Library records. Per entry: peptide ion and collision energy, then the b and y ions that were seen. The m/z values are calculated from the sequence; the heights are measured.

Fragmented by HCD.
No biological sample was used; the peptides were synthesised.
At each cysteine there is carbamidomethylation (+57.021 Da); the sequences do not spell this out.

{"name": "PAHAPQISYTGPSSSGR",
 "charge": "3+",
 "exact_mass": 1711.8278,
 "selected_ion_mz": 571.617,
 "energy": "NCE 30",
 "Mz": [647.311, 590.289, 748.358, 295.648, 136.073, 602.305, 301.656, 377.193, 493.237, 911.422, 802.421, 715.389, 401.714, 998.454, 406.204, 324.159, 358.198, 306.156, 965.484, 474.246, 374.683, 319.172, 533.769, 483.246, 175.119, 1123.553, 562.280, 169.097, 1111.538, 1066.532, 456.215, 668.828, 232.140, 808.395, 704.347, 610.807, 556.273, 499.731],
 "rel_int": [100, 83, 65, 57, 52, 42, 29, 27, 25, 22, 21, 20, 20, 17, 15, 13, 12, 10, 9, 9, 9, 5, 5, 5, 5, 4, 4, 4, 3, 3, 2, 2, 2, 2, 1, 1, 1, 1],
 "ion": ["y7", "y6", "y8", "y6++", "Y immonium", "b6", "b6++", "b4", "y5", "y9", "b8", "b7", "b8++", "y10", "y4", "y7++", "b7++", "b3", "b9", "b5", "y8++", "y3", "b10++", "b9++", "y1", "b11", "b11++", "b2", "y11", "b10", "y9++", "y13++", "y2", "y16++", "y14++", "b12++", "y11++", "y10++"]}

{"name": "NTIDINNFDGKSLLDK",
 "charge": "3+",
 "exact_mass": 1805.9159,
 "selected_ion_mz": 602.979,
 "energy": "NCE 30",
 "Mz": [739.878, 796.420, 216.098, 625.822, 682.364, 875.483, 262.140, 147.113, 575.340, 1022.552, 760.456, 1136.595, 375.224, 568.801, 1250.638, 846.944, 380.732, 329.182, 488.308, 511.779, 773.399, 703.435],
 "rel_int": [100, 59, 39, 39, 33, 27, 21, 20, 19, 15, 13, 11, 10, 10, 7, 6, 6, 5, 2, 2, 2, 2],
 "ion": ["y13++", "y14++", "b2", "y11++", "y12++", "y8", "y2", "y1", "y5", "y9", "y7", "y10", "y3", "y10++", "y11", "y15++", "y7++", "b3", "y4", "y9++", "b14++", "y6"]}

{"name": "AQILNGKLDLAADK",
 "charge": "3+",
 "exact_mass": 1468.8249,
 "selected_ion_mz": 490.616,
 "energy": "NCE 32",
 "Mz": [200.103, 579.330, 635.872, 522.788, 745.409, 1044.568, 632.325, 930.525, 517.298, 262.140, 147.113, 333.177, 404.214, 465.766, 313.187, 873.504, 437.256, 1157.652, 699.901],
 "rel_int": [100, 71, 69, 67, 54, 36, 30, 29, 27, 25, 23, 20, 18, 17, 11, 8, 6, 5, 2],
 "ion": ["b2", "y11++", "y12++", "y10++", "y7", "y10", "y6", "y9", "y5", "y2", "y1", "y3", "y4", "y9++", "b3", "y8", "y8++", "y11", "y13++"]}

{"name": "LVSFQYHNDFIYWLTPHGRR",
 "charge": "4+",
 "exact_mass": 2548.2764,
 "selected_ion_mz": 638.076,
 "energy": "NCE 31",
 "Mz": [779.715, 906.458, 987.990, 213.160, 812.738, 837.929, 622.353, 723.394, 723.401, 593.317, 750.705, 1052.019, 658.996, 604.641, 511.786, 175.119, 701.682, 649.859, 780.907, 130.085, 418.746, 311.680, 300.192, 362.204],
 "rel_int": [100, 23, 20, 18, 16, 14, 10, 10, 10, 9, 8, 7, 7, 6, 6, 5, 5, 5, 4, 4, 3, 3, 2, 2],
 "ion": ["y18+++", "y14++", "y15++", "b2", "y19+++", "y13++", "y5", "y11++", "y6", "y9++", "y17+++", "y16++", "y15+++", "y14+++", "y8++", "y1", "y16+++", "y10++", "y12++", "y3+++", "y7++", "y5++", "b3", "y6++"]}

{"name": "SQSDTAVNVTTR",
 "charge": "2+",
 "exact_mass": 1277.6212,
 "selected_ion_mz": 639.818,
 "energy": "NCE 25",
 "Mz": [1063.538, 216.098, 377.214, 590.326, 689.394, 861.479, 976.506, 760.431, 476.283, 303.130, 418.157, 902.421, 276.167, 519.205, 590.242, 803.353, 175.119, 596.302, 532.273, 1003.469],
 "rel_int": [100, 64, 43, 30, 26, 24, 23, 22, 14, 10, 8, 8, 7, 6, 5, 4, 3, 2, 1, 1],
 "ion": ["y10", "b2", "y3", "y5", "y6", "y8", "y9", "y7", "y4", "b3", "b4", "b9", "y2", "b5", "b6", "b8", "y1", "y11++", "y10++", "b10"]}

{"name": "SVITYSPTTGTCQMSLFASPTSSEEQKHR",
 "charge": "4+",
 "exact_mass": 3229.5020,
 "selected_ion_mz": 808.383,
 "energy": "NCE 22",
 "Mz": [808.905, 752.363, 852.421, 860.732, 187.108, 678.829, 651.335, 643.310, 300.192, 401.239, 917.941, 889.743, 1061.986, 981.971, 599.794, 175.119, 564.303, 312.178, 612.297],
 "rel_int": [100, 7, 5, 4, 4, 3, 2, 2, 2, 2, 2, 2, 1, 1, 1, 1, 1, 1, 1],
 "ion": ["y14++", "y13++", "y15++", "y23+++", "b2", "y12++", "b6", "y11++", "b3", "b4", "y16++", "y24+++", "y18++", "y17++", "y10++", "y1", "b5", "y2", "y16+++"]}